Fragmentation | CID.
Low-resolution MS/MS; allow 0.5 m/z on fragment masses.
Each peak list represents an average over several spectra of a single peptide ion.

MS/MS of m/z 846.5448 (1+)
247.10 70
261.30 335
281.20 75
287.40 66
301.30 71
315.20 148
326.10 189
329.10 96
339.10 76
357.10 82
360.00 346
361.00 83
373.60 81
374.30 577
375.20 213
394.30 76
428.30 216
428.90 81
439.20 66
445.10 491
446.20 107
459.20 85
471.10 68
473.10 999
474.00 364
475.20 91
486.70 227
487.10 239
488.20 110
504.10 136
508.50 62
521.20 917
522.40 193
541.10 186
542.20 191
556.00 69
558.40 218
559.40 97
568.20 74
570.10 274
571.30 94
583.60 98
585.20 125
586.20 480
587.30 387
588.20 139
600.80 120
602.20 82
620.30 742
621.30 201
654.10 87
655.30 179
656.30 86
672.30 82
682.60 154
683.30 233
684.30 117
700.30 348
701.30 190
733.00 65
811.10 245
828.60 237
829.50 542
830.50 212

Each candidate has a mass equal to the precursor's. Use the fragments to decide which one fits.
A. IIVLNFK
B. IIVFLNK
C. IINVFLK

B, sequence IIVFLNK.

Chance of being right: 95%
Assignments:
* 261.30 = y_2+
* 326.10 = b_3+
* 374.30 = y_3+
* 445.10 = a_4+
* 473.10 = b_4+
* 474.00 = b_4+ isotope
* 521.20 = y_4+
* 558.40 = a_5+
* 568.20 = b_5-H2O+
* 586.20 = b_5+
* 620.30 = y_5+
* 621.30 = y_5+ isotope
* 672.30 = a_6+
* 700.30 = b_6+
* 701.30 = b_6+ isotope